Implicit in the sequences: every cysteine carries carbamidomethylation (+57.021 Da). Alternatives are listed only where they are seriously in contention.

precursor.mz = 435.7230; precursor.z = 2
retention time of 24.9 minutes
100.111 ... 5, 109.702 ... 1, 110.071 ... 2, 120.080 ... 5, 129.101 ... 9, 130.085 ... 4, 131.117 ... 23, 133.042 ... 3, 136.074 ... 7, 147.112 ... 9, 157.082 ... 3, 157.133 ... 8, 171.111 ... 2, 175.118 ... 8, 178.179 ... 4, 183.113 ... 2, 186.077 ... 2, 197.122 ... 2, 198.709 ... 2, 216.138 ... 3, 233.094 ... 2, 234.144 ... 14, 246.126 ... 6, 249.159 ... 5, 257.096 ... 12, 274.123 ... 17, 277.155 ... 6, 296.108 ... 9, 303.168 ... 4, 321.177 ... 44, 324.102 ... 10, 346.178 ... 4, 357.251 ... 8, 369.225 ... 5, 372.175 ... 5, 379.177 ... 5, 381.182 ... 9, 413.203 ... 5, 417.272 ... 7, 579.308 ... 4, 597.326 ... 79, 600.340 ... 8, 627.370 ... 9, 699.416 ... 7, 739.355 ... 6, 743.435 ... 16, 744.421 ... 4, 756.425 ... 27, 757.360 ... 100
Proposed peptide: LCYLSSK
Probability correct: 0.98
Next best: none close
Mods: only the fixed ones
Elemental formula: C38H63N9O12S
Precursor error: -0.3 ppm
Matched intensity: 64%
Backbone bonds with an ion: 5 of 6
Precursor neutral mass: 869.431 Da
Peak labels:
y1-18: 129.101
y1-17: 130.085
imm C(cam): 133.042
imm Y: 136.074
y1: 147.112
y2-18: 216.138
y2: 234.144
a2: 246.126
YL-28 internal: 249.159
b2: 274.123
YL internal: 277.155
CY-28 internal: 296.108
y3-18: 303.168
y3: 321.177
CY internal: 324.102
y6^2: 379.177
y5-18: 579.308
y5: 597.326
y6-18: 739.355
y6: 757.360

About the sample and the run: In terms of species, the sample is from Drosophila melanogaster. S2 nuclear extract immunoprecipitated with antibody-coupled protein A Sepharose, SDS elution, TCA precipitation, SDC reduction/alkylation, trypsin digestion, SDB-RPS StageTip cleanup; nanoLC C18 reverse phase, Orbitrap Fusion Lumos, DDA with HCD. Recorded for this sample: strain: S2 cells; material: nuclear extract; extract: immunoprecipitation eluate. Enzyme: trypsin. For these measurements the instrument was Orbitrap Fusion Lumos.